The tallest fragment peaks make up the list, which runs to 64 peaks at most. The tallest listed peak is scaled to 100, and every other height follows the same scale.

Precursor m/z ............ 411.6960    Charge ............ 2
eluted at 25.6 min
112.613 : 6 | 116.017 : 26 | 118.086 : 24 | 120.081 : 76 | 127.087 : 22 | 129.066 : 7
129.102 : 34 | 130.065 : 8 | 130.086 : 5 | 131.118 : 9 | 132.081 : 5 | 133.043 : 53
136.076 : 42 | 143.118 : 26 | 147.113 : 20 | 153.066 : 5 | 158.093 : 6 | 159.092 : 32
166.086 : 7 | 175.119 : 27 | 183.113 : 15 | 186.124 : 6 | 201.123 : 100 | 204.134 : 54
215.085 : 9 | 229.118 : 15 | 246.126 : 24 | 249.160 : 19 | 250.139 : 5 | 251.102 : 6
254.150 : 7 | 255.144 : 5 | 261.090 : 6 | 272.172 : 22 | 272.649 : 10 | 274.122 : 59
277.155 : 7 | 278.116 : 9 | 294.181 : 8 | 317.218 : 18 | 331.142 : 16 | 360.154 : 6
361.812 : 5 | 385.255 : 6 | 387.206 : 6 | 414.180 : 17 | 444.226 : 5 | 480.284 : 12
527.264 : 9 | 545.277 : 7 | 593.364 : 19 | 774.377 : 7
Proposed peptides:
1) LC(+57.02)LGTC(+57.02)V	0.70
Interpreted peaks: 118.086 = y1; 278.116 = y2; 274.122 = b2; 387.206 = b3; 444.226 = b4; 545.277 = b5; 527.264 = b5-H2O; 246.126 = a2; 133.043 = immonium C(cam)

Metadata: The sample is from Homo sapiens. The study asks whether elexacaftor/tezacaftor/ivacaftor (ETI) modulator therapy shifts the cystic fibrosis sputum proteome toward health. Sputum from people with cystic fibrosis was sampled before and after starting ETI and compared with sputum from healthy volunteers and with repeat samples from patients not eligible for ETI, using label-free proteomics. Experimental condition: material: sputum. Digestion protease: trypsin. The peptides were measured on Q Exactive HF.